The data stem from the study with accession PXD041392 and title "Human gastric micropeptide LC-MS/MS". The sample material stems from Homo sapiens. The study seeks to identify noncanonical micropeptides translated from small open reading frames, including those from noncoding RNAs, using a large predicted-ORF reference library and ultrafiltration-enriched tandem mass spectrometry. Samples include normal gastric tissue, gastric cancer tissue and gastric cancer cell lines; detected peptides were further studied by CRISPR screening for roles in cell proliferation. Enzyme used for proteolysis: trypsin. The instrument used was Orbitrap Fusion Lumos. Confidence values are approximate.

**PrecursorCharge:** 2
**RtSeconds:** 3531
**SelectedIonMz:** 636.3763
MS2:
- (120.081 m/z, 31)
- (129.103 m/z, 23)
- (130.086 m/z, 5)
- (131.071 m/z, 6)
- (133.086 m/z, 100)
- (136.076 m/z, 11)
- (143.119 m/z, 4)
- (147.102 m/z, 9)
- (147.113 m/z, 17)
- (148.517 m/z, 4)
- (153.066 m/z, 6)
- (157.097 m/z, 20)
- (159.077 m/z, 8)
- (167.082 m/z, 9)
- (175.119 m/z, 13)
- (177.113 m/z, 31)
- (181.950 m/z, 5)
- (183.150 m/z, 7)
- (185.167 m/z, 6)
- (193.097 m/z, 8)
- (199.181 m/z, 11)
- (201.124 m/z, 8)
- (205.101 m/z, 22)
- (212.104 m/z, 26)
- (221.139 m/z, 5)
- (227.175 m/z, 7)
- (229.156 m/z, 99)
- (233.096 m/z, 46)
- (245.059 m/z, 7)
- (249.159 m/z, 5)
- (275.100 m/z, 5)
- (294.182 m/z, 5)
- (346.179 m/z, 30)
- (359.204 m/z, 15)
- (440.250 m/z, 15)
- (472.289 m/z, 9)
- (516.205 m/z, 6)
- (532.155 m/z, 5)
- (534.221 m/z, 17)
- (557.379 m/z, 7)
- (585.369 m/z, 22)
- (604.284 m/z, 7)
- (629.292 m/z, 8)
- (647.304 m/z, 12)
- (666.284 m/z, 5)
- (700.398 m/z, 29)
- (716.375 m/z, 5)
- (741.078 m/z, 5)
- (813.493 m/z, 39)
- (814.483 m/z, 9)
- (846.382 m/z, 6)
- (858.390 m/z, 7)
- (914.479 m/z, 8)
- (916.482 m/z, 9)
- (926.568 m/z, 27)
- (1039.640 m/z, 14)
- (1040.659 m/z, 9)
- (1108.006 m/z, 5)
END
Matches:
1. TMLLLDILPSR 0.99
Precursor mass error: +4.8 ppm | Bonds covered: 8 of 10 | Source protein: Death domain-containing protein CRADD (CRADD, P78560) | Location: 54-64 | Species: Homo sapiens | Precursor neutral mass: 1270.738 Da | Order not fixed by the main ion series: T1-M2, P9-S10
Peak assignments: y1+ = 175.119, a2+ = 205.101, b2+ = 233.096, b3+ = 346.179, y3+ = 359.204, y4+ = 472.289, y5+ = 585.369, y6+ = 700.398, y7+ = 813.493, y8+ = 926.568, y9+ = 1039.640